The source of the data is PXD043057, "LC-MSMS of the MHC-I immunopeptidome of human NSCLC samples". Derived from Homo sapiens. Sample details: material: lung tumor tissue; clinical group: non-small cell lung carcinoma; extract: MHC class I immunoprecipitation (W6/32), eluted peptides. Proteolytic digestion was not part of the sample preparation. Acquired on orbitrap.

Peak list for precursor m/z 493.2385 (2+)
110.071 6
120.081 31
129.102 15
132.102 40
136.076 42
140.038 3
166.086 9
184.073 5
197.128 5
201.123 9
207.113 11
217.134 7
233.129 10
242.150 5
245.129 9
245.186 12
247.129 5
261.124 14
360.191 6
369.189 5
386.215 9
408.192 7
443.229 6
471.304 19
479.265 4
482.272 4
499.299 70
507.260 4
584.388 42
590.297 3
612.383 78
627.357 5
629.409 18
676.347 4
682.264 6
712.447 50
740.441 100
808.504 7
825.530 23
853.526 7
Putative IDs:
- FPYVTMDI, confident, 98%
Formula: C47H68N8O13S; Precursor error: -0.2 ppm; Matched intensity: 22%; Cleavages seen: 5 of 7; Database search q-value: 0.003; From protein: Translocation protein SEC63 homolog (SEC63, Q9UGP8); Residues: 442-449; Species: Homo sapiens; Stretches of unproven order: F1-P2, T5-M6
Assignments:
120.081  F immonium
132.102  y1
136.076  Y immonium
217.134  a2
245.129  b2
247.129  y2
360.191  int. PYV
408.192  b3
479.265  a4
507.260  b4
590.297  b5-H2O